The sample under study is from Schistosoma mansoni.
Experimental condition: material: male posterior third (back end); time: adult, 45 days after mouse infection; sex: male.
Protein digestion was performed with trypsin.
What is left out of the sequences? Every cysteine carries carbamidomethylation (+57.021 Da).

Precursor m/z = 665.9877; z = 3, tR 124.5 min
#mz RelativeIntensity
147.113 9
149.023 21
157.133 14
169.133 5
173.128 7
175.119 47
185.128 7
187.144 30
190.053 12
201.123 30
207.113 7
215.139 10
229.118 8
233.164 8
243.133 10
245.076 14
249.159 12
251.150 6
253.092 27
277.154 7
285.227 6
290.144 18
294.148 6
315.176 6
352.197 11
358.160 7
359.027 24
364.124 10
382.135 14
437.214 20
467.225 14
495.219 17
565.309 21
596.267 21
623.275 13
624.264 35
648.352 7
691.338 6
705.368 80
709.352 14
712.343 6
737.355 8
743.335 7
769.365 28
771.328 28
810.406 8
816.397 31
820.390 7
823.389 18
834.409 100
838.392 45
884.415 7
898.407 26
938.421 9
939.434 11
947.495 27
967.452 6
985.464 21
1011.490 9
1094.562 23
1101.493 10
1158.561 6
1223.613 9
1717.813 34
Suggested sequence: TLHDELEFIEGM[Oxidation]KFDR [0.99]
Elemental formula: C88H134N22O29S; Theoretical neutral mass: 1994.9408 Da; Mass error: +0.2 ppm; Explained intensity: 61%; Observed mass: 1994.941 Da
Ions assigned:
  175.119 y_1+
  187.144 a_2+
  215.139 b_2+
  290.144 y_2+
  352.197 b_3+
  358.160 int. DEL
  364.124 int. HDE-H2O
  382.135 int. HDE
  437.214 y_3+
  467.225 b_4+
  495.219 int. LHDE
  565.309 y_4+
  596.267 b_5+
  691.338 b_6-H2O+
  705.368 y_6-CH4SO+
  709.352 b_6+
  712.343 y_5+
  769.365 y_6+
  820.390 b_7-H2O+
  834.409 y_7-CH4SO+
  838.392 b_7+
  898.407 y_7+
  939.434 y_15-NH3++
  947.495 y_8-CH4SO+
  967.452 b_8-H2O+
  985.464 b_8+
  1011.490 y_8+
  1094.562 y_9-CH4SO+
  1158.561 y_9+
  1717.813 y_14-CH4SO+